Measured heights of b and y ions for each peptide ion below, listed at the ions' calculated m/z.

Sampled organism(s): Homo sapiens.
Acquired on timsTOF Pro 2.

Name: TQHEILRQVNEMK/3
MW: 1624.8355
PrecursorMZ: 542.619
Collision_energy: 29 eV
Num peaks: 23
230.114 17 b2
278.153 21 y2
367.172 22 b3
407.196 14 y3
439.746 19 b7 2+
452.737 22 y7 2+
496.215 30 b4
509.279 16 y8 2+
521.239 10 y4
565.821 23 y9 2+
609.299 22 b5
610.331 20 b10 2+
630.342 15 y10 2+
674.852 15 b11 2+
698.872 100 y11 2+
722.383 10 b6
740.372 12 b12 2+
748.366 5 y6
762.901 13 y12 2+
878.484 12 b7
1006.543 7 b8
1130.635 10 y9
1219.654 8 b10

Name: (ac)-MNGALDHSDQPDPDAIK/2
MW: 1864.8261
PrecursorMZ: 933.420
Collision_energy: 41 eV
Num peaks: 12
331.234 100 y3
345.123 14 b3
416.160 36 b4
529.244 41 b5
543.314 44 y5
755.393 56 y7
998.479 39 y9
1085.511 40 y10
1111.447 19 b10
1222.570 41 y11
1323.527 61 b12
1337.597 58 y12

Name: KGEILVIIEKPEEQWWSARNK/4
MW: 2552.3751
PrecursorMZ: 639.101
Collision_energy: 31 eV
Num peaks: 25
315.166 37 b3
417.257 26 y3
428.250 64 b4
474.246 95 y7 2+
488.294 55 y4
498.310 30 b9 2+
541.334 85 b5
575.326 63 y5
640.403 100 b6
675.406 71 b12 2+
715.844 33 y11 2+
753.487 77 b7
761.405 53 y6
779.892 83 y12 2+
803.956 48 b14 2+
844.413 28 y13 2+
866.571 31 b8
896.996 44 b15 2+
900.955 31 y14 2+
947.485 64 y7
957.497 43 y15 2+
995.614 57 b9
1007.031 49 y16 2+
1063.573 23 y17 2+
1333.628 5 y10

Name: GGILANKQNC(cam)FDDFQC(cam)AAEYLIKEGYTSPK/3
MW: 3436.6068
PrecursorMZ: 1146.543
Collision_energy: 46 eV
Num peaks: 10
327.700 8 b7 2+
652.330 63 y6
781.373 18 y7
909.468 67 y8
1022.552 45 y9
1151.996 10 b20 2+
1392.618 55 y23 2+
1422.160 69 b25 2+
1433.648 9 b13
1554.215 100 b27 2+